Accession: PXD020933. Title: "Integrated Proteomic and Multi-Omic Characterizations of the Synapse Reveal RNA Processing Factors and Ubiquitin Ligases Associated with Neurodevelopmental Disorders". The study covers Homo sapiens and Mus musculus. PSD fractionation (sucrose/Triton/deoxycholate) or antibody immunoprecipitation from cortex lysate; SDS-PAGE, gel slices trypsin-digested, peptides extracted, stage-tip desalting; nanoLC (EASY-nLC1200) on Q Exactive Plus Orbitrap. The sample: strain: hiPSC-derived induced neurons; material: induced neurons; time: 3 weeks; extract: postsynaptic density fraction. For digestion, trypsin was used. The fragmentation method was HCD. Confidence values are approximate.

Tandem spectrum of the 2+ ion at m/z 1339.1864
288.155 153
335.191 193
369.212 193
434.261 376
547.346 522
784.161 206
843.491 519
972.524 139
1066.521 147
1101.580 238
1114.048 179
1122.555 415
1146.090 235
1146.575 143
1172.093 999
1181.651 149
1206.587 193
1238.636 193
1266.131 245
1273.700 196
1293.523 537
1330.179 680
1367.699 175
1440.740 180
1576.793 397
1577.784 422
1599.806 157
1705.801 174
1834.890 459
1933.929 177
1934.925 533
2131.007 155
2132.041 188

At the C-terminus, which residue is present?
Lysine, i.e. K.

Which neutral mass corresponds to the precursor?
Multiplying (m/z − 1.00728) by 2 gives a neutral mass of 2676.358 Da.

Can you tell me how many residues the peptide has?
Number of residues: 23.

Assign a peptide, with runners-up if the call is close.
SVTVTQKVEEHEETFEEKLVSTK
Confidence: confident

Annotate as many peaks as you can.
b3 at 288.155, y3 at 335.191, b4-H2O at 369.212, y4 at 434.261, y5 at 547.346, b8 at 843.491, b9 at 972.524, b10 at 1101.580, b19-NH3^2+ at 1114.048, b19^2+ at 1122.555, y19^2+ at 1146.090, b20^2+ at 1172.093, y10 at 1181.651, b21-H2O^2+ at 1206.587, b11 at 1238.636, b22^2+ at 1266.131, prec-H2O^2+ at 1330.179, b12 at 1367.699, y13 at 1576.793, y13 M+1 at 1577.784, y14 at 1705.801, y15 at 1834.890, y16 at 1933.929, b18 at 2131.007

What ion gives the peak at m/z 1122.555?
The ion b19^2+ gives the peak at m/z 1122.555; it corresponds to the first 19 residues (SVTVTQKVEEHEETFEEKL), charge 2+.

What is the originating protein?
Neurofilament medium polypeptide (NEFM, P07197, Homo sapiens), residues 876 to 898 (shared; other genes: 1).